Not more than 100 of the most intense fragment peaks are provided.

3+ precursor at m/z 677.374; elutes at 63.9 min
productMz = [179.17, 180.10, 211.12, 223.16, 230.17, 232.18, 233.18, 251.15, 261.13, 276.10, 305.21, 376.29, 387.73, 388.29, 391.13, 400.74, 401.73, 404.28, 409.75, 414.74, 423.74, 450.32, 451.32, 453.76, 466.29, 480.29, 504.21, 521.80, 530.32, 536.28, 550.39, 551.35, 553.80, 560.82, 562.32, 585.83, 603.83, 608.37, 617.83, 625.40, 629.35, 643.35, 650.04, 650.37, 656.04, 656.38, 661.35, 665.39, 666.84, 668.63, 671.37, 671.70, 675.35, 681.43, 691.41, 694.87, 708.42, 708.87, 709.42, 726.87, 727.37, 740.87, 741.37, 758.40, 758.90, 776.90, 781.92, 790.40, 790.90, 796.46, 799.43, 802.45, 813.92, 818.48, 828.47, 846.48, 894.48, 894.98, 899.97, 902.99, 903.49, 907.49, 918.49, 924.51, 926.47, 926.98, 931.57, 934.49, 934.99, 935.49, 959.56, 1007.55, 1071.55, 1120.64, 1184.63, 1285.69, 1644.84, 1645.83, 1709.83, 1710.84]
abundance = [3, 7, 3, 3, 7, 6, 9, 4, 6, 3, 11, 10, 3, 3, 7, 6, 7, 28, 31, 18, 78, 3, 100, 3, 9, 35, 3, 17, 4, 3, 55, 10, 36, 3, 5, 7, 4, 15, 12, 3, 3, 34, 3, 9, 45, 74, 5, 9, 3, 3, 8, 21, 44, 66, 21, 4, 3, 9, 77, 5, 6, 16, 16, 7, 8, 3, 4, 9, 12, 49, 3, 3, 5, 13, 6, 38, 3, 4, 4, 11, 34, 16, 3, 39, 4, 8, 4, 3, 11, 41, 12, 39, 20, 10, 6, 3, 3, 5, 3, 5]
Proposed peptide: (tmtpro)-VFGTHLM(ox)QDMVK(tmtpro) [near certain]
Chemical formula: C78[13C]14H150N18[15N]4O24S2 | Calculated mass: 2029.0986 Da | Bonds covered: 11 of 11 | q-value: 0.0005 | Protein: N-alpha-acetyltransferase 35, NatC auxiliary subunit (Naa35, Q6PHQ8) | Location: 382-393 | Species: Mus musculus | Neutral mass: 2029.100 Da | Order taken from the database: none
Annotation: 223.16 = HL-CO internal | 251.15 = HL internal | 261.13 = LM(ox) internal | 276.10 = M(ox)Q internal | 305.21 = cleaved tag | 376.29 = a1 | 391.13 = M(ox)QD internal | 404.28 = b1 | 414.74 = b5-H2O++ | 423.74 = b5++ | 451.32 = y1 | 453.76 = y5-H2O++ | 480.29 = b6++ | 504.21 = LM(ox)QD internal | 536.28 = y6++ | 550.39 = y2 | 551.35 = b2 | 553.80 = b7++ | 608.37 = b3 | 617.83 = b8++ | 629.35 = y8-CH4SO++ | 656.04 = p-CH4SO+++ | 656.38 = p-CH4SO+++ iso1 | 661.35 = y8++ | 666.84 = b9-NH3++ | 671.37 = p-H2O+++ | 671.70 = p-NH3+++ | 675.35 = b9++ | 681.43 = y3 | 691.41 = b4-H2O | 709.42 = b4 | 740.87 = b10++ | 741.37 = b10++ iso1 | 781.92 = y11-CH4SO++ | 790.40 = b11++ | 790.90 = b11++ iso1 | 796.46 = y4 | 813.92 = y11++ | 818.48 = a5 | 828.47 = b5-H2O | 846.48 = b5 | 907.49 = y5-NH3 | 924.51 = y5 | 931.57 = a6 | 959.56 = b6 | 1007.55 = y6-CH4SO | 1071.55 = y6 | 1120.64 = y7-CH4SO | 1184.63 = y7 | 1285.69 = b9-CH4SO

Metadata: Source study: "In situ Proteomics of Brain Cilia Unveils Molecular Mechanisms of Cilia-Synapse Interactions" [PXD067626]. Derived from Mus musculus. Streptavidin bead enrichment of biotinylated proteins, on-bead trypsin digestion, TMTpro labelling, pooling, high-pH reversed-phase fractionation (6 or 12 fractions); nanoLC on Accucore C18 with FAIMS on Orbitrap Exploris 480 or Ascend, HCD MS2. The sample: extract: streptavidin-enriched biotinylated proteins; fraction: fraction 10. The proteins were cleaved with trypsin. How were the ions fragmented? By HCD.